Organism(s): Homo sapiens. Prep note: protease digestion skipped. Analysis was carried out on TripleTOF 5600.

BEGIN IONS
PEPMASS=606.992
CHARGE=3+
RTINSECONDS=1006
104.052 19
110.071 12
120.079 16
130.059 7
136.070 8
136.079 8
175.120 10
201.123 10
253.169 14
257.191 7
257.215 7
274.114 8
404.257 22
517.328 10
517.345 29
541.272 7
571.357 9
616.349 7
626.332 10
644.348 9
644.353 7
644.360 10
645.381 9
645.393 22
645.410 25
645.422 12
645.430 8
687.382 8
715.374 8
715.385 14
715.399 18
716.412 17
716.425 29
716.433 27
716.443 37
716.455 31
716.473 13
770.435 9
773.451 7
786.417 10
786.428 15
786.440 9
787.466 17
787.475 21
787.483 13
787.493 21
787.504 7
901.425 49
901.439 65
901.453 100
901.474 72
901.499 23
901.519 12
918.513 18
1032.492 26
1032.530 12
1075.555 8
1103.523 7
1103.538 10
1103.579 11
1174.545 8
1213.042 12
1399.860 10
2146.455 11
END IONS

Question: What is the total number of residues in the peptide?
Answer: 16 amino acid residues.

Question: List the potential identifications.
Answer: LRSWTAADMAAQITKR (99%)

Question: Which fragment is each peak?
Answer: {"b8": 901.453, "y6": 716.443, "y4": 517.345, "b9": 1032.492, "y5": 645.410, "y8-NH3": 901.499, "y3": 404.257, "y7": 787.475, "M immonium": 104.052, "y8": 918.513, "b7": 786.428, "b2-NH3": 253.169, "b6": 715.385, "b5-H2O": 626.332, "y1": 175.120, "y7-NH3": 770.435, "b11": 1174.545, "b5": 644.353, "a5": 616.349, "b10": 1103.523}